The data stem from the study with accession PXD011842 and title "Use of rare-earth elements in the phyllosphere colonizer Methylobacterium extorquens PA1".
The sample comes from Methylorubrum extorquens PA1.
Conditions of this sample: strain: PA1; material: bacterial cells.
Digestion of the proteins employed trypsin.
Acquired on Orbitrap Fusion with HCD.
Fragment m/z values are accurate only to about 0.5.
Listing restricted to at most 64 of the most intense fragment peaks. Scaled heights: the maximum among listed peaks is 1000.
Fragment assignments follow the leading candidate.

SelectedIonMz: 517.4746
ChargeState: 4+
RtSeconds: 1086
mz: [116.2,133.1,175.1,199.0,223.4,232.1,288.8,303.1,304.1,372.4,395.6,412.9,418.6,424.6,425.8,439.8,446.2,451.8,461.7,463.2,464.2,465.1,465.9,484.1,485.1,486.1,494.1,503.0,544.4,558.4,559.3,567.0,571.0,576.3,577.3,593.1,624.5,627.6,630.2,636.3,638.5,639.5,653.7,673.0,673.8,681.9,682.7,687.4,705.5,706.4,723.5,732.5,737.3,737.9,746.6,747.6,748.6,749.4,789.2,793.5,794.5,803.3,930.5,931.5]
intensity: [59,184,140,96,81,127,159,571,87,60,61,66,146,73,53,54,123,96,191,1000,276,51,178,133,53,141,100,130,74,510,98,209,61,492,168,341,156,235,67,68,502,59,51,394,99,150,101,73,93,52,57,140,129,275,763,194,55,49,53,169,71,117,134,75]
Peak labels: 175.1 [y1], 232.1 [y4++], 288.8 [y5++], 303.1 [y3], 446.2 [y4-NH3], 463.2 [y4], 464.2 [y4 13C], 465.9 [b8++], 494.1 [b9++], 558.4 [b10++], 576.3 [y5], 577.3 [y5 13C], 630.2 [b6], 638.5 [b11++], 673.0 [b12-H2O++], 681.9 [b12++], 705.5 [y6], 706.4 [y6 13C], 737.3 [b13-H2O++], 746.6 [b13++], 793.5 [b7], 794.5 [b7 13C], 803.3 [b14++], 930.5 [b8], 931.5 [b8 13C]
Rank 1: ADREGTYHGQC[+57.0215]SELC[+57.0215]GAR [0.99]
Modified residues: carbamidomethylation on C11 and carbamidomethylation on C15
Chemical formula: C81H127N29O31S2
Calculated mass: 2065.8694 Da
Bonds covered: 11 of 17
Protein: Cytochrome c oxidase subunit 2 (Mchl_3587, B7KVJ9)
Organism: Methylorubrum extorquens
Observed mass: 2065.869 Da
Residues the ladder does not order: A1-T6, G16-A17